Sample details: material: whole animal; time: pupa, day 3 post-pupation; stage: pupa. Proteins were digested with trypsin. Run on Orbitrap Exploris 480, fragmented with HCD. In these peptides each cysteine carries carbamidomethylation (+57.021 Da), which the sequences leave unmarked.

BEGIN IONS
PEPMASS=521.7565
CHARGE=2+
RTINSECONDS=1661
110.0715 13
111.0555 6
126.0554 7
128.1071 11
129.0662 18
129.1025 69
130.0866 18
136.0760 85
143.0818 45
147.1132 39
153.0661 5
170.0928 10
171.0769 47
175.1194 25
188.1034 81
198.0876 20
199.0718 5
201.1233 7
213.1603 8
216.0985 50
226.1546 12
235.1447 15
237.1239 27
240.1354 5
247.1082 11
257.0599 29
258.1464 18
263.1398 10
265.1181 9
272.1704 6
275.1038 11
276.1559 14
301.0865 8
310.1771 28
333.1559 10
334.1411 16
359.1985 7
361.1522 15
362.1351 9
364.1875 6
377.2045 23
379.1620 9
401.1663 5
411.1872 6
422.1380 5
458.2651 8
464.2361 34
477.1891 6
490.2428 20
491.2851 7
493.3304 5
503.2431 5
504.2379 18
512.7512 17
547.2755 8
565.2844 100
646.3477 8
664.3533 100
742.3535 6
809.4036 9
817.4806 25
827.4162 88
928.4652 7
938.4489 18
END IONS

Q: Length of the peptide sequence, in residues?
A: 9 residues in total.

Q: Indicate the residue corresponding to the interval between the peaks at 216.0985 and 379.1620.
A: The interval measures 163.0635 and matches tyrosine (Y), residue mass 163.0633.

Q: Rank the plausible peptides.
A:
1. NTYVTSTEK, secure, 99%

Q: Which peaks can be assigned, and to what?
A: {"y6": 664.35, "y5": 565.28, "y7": 827.42, "Imm-Y": 136.08, "a2": 188.10, "y1-H2O": 129.10, "b2": 216.10, "y1": 147.11, "y4": 464.24, "internal-TY-CO": 237.12, "y3": 377.20, "b2-H2O": 198.09, "y1-NH3": 130.09, "y2-H2O": 258.15, "precursor-H2O 2+": 512.75, "internal-YV-CO": 235.14, "b3-H2O": 361.15, "y2": 276.16, "internal-TY-H2O": 247.11, "internal-YV": 263.14, "b3": 379.16, "b3-NH3": 362.14, "internal-TY": 265.12, "y7-H2O": 809.40, "y5-H2O": 547.28, "y6-H2O": 646.35, "y8": 928.47, "internal-VT": 201.12, "internal-TYV": 364.19, "b2-NH3": 199.07}

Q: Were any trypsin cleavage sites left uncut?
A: None were missed.

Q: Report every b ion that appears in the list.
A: b2 and b3.